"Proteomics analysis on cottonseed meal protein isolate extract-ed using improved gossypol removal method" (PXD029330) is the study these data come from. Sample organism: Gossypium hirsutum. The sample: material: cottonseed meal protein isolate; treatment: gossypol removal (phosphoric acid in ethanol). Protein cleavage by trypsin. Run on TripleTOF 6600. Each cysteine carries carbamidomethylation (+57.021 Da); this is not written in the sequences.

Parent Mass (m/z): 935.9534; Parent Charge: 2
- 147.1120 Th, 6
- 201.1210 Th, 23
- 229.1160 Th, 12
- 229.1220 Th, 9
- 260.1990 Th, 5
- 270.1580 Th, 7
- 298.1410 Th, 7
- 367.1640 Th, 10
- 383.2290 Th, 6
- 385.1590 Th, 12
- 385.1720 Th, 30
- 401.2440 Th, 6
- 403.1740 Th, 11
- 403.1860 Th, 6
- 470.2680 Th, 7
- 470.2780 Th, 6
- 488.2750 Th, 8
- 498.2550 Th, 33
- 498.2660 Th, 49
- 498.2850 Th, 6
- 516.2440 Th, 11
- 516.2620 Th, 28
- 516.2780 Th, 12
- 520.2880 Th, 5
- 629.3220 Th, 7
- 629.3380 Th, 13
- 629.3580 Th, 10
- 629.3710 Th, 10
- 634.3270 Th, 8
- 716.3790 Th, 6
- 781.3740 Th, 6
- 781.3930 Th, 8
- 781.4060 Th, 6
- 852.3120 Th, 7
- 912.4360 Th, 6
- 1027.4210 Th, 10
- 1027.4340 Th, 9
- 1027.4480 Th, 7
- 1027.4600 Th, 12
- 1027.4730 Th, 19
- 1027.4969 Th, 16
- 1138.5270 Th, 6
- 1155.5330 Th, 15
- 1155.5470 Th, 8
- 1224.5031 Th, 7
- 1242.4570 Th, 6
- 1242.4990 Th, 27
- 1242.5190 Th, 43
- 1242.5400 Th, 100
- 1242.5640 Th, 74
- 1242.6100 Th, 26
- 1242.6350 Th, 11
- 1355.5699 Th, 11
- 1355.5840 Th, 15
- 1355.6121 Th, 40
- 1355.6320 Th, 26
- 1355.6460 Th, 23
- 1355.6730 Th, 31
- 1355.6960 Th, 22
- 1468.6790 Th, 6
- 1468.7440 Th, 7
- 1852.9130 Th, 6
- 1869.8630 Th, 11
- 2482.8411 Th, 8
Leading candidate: DISSLISQDMFNEMLK, 99%
Modifications: none | Bonds covered: 12 of 15 | Precursor neutral mass: 1869.892 Da | Termini: one end was not made by the enzyme | Order not shown by the fragments: D1-I2, E13-M14
Fragment matches:
- 147.1120: y1
- 201.1210: a2
- 229.1160: b2
- 260.1990: y2
- 298.1410: b3-H2O
- 385.1720: b4-H2O
- 401.2440: int. ISSL
- 403.1860: b4
- 488.2750: a5
- 498.2550: b5-H2O
- 516.2620: b5
- 520.2880: y4
- 629.3580: b6
- 634.3270: y5
- 716.3790: b7
- 781.3930: y6
- 912.4360: y7
- 1027.4600: y8
- 1155.5330: y9
- 1242.5400: y10
- 1355.6320: y11
- 1468.7440: y12